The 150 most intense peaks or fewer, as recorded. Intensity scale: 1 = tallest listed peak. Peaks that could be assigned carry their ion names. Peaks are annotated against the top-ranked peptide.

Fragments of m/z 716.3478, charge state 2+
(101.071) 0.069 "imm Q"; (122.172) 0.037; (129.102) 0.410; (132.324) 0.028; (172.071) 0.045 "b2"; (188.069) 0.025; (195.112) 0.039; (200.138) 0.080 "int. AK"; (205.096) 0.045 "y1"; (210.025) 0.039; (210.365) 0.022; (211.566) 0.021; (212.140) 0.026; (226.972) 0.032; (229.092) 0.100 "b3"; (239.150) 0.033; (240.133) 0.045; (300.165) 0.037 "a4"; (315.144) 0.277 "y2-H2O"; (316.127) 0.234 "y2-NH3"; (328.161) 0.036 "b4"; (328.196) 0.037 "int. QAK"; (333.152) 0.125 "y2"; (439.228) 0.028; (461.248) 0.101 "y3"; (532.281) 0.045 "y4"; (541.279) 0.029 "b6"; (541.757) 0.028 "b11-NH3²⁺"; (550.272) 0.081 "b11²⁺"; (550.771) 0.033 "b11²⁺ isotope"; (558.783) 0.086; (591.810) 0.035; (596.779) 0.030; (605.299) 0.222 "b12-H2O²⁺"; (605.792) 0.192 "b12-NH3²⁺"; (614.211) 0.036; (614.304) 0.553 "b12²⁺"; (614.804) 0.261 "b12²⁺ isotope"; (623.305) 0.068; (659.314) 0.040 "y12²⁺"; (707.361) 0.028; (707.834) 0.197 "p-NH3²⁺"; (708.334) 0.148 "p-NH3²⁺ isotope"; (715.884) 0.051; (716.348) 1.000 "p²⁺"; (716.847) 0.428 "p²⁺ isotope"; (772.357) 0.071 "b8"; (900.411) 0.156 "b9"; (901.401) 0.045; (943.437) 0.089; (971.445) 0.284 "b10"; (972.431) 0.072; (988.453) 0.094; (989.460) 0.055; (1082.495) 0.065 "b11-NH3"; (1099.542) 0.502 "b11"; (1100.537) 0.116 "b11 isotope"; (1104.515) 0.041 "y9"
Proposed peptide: NGGVGRC(+57.02)AQAKQW
How sure: 0.99
Modifications: carbamidomethylation on C7; Chemical formula: C59H94N22O18S; Calculated mass: 1430.6837 Da; Share of listed intensity explained: 79%; Cleavages seen: 10 of 12; Protein: Large ribosomal subunit protein uL22 (RPL17, P18621)

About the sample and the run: Organism(s): Homo sapiens. Sample details: material: prefrontal cortex, sarkosyl-insoluble filament extract; clinical group: FTLD-TDP type C; extract: sarkosyl-insoluble, chymotrypsin digest; fraction: 3. Enzyme: chymotrypsin. The measurements used Q Exactive Plus as the mass spectrometer and HCD for fragmentation.